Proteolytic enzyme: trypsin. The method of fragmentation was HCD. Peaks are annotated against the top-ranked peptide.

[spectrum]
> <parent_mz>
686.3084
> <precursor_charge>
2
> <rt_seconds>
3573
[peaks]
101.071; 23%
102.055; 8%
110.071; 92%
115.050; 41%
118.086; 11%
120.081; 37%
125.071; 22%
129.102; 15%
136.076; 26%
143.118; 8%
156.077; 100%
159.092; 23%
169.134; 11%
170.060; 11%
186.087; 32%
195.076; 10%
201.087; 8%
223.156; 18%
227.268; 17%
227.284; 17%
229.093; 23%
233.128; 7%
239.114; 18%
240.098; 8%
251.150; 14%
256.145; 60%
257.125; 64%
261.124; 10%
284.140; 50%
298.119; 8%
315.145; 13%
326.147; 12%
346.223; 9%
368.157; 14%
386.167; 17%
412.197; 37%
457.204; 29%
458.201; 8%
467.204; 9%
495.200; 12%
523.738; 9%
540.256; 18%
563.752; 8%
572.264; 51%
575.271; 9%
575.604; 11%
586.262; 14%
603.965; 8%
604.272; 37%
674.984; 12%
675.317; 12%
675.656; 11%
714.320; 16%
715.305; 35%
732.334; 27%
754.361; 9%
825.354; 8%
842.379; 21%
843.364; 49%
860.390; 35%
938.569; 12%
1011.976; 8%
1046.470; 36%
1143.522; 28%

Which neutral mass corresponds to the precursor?
The m/z less the proton mass (1.00728), all multiplied by 2, is 1370.602 Da.

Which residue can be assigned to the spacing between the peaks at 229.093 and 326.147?
The spacing comes out at 97.054. That corresponds to proline (P), residue mass 97.053.

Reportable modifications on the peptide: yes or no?
No modification to report.

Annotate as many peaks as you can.
156.077 -> y1 +H, 257.125 -> y2 +T, 386.167 -> y3 +E, 457.204 -> y4 +A, 604.272 -> y5 +F, 732.334 -> y6 +Q, 860.390 -> y7 +Q, 1046.470 -> y8 +W, 523.738 -> y8²⁺, 1143.522 -> y9 +P, 572.264 -> y9²⁺, 229.093 -> b2 +NN, 326.147 -> b3 +P, 239.114 -> y2-H2O, 368.157 -> y3-H2O, 586.262 -> y5-H2O, 714.320 -> y6-H2O, 715.305 -> y6-NH3, 842.379 -> y7-H2O, 843.364 -> y7-NH3, 563.752 -> y9-NH3²⁺, 495.200 -> b4-NH3, 201.087 -> int. AE, 256.145 -> int. PW-CO, 284.140 -> int. PW, 315.145 -> int. WQ, 412.197 -> int. PWQ, 540.256 -> int. PWQQ, 101.071 -> Q immonium, 102.055 -> E immonium, 110.071 -> H immonium, 120.081 -> F immonium, 159.092 -> W immonium

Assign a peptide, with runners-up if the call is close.
NNPWQQFAETH
Reliability: 0.99

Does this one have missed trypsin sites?
There are none.

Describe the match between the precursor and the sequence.
By calculation the m/z is 686.3075, which means an error of +1.4 ppm.